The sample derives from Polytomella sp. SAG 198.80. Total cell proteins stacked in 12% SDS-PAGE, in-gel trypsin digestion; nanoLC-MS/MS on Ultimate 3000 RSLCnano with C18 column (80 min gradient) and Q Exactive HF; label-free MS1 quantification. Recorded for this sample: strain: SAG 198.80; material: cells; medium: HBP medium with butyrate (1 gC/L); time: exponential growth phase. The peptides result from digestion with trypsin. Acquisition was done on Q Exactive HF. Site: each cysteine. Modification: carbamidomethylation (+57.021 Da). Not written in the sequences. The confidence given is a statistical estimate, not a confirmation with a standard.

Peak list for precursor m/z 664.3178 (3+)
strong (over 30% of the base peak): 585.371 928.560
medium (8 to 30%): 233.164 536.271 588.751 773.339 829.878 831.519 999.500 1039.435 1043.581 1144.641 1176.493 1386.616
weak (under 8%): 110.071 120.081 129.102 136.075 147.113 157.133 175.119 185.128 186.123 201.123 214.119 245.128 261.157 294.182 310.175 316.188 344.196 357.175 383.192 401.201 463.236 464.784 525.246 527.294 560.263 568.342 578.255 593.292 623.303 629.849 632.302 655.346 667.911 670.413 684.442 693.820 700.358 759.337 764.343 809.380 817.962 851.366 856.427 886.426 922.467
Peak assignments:
| m/z | ion |
|---|---|
| 147.113 | y1 +K |
| 310.175 | y2 +Y |
| 536.271 | y4 +PE |
| 623.303 | y5 +S |
| 809.380 | y6 +W |
| 1039.435 | y8 +DD |
| 1176.493 | y9 +H |
| 588.751 | y9^2+ |
| 1386.616 | y11 +PL |
| 693.820 | y11^2+ |
| 759.337 | y12^2+ +M |
| 261.157 | b2 +FI |
| 129.102 | y1-18 |
| 233.164 | a2 |
| 578.255 | PLHDD internal |
| 110.071 | imm. H |
| 120.081 | imm. F |
| 136.075 | imm. Y |
Sequence: FINVMPLHDDWSPEYK
Confidence: 0.99
Mods: none; Molecular formula: C93H131N21O26S; Theoretical neutral mass: 1989.9295 Da; Mass error: +1.0 ppm; Cleavages seen: 10 of 15; Residues the ladder does not order: F1-I2, N3-V4, P6-L7, P13-E14